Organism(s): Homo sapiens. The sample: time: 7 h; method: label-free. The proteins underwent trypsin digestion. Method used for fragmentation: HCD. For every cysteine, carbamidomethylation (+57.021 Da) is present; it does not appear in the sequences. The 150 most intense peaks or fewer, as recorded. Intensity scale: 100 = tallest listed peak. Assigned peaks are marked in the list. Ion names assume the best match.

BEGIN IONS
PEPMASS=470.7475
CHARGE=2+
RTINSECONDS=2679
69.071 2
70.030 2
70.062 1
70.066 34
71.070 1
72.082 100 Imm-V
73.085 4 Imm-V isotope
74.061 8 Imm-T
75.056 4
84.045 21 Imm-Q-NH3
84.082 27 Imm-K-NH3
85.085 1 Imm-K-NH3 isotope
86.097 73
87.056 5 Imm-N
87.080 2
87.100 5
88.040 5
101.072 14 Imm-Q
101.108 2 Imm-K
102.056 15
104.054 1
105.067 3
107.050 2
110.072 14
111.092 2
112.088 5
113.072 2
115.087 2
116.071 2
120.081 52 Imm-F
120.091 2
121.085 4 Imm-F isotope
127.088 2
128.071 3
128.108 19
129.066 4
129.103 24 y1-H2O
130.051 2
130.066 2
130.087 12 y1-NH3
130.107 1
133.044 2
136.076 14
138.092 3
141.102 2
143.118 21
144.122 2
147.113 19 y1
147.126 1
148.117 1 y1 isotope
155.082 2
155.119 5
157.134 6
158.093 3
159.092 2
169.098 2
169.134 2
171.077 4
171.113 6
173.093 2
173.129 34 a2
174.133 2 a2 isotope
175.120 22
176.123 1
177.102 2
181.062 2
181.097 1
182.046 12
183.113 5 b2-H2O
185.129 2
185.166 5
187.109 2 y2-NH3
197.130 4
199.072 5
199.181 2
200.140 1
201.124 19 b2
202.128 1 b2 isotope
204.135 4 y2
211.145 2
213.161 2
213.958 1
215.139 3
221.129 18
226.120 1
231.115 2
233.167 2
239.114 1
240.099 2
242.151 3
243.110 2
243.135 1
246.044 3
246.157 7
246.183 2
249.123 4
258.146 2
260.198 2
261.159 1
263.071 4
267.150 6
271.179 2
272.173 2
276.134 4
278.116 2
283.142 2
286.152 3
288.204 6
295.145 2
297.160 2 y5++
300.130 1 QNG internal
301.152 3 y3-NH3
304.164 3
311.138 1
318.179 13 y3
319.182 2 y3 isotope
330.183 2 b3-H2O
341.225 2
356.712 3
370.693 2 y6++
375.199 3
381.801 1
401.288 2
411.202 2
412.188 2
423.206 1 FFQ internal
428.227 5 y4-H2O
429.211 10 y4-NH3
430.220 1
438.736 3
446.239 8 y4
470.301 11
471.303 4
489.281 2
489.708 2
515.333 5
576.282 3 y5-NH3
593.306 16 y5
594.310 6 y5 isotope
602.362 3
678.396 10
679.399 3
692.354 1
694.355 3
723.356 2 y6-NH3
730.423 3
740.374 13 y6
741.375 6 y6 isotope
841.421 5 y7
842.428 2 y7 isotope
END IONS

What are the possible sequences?
1. VTFFQNGK: 99%

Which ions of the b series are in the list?
b2.

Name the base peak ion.
m/z 72.082 is assigned as Imm-V, that is, the immonium ion of valine.